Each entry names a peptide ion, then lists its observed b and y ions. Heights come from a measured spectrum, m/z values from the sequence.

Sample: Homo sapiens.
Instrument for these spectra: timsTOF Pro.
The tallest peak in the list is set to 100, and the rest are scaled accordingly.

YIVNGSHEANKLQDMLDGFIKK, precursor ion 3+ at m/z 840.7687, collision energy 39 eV
275.208 66 y2
277.155 74 b2
376.223 86 b3
388.292 85 y3
486.233 52 b9++
490.266 76 b4
543.254 34 b10++
547.287 55 b5
592.382 36 y5
597.813 69 y10++
607.302 30 b11++
634.320 49 b6
654.355 53 y11++
663.844 36 b12++
707.409 37 y6
771.378 55 b7
785.386 66 b14++
820.493 37 y7
850.907 66 b15++
943.993 29 y16++
951.533 52 y8
964.962 24 b17++
971.458 34 b9
987.509 26 y17++
993.473 100 b18++
1016.020 87 y18++
1066.560 13 y9
1067.007 85 b19++
1073.042 23 y19++
1085.501 23 b10
1122.576 28 y20++
1123.549 57 b20++
1179.118 34 y21++
1194.619 52 y10
1620.878 24 y14

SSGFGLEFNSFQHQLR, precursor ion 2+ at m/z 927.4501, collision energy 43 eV
232.093 39 b3
288.203 90 y2
379.161 35 b4
416.262 51 y3
436.183 73 b5
549.267 75 b6
553.320 33 y4
678.309 66 b7
681.379 70 y5
825.378 53 b8
828.448 67 y6
915.480 100 y7
939.421 15 b9
1029.522 51 y8
1176.591 62 y9
1305.633 13 y10
1475.739 29 y12

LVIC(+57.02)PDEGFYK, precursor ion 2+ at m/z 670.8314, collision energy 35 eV
213.160 50 b2
310.176 26 y2
326.244 35 b3
457.245 37 y3
486.274 19 b4
514.266 100 y4
583.327 28 b5
643.309 66 y5
758.336 40 y6
827.397 36 b7
855.388 85 y7
1015.419 45 y8
1128.503 42 y9
1227.571 8 y10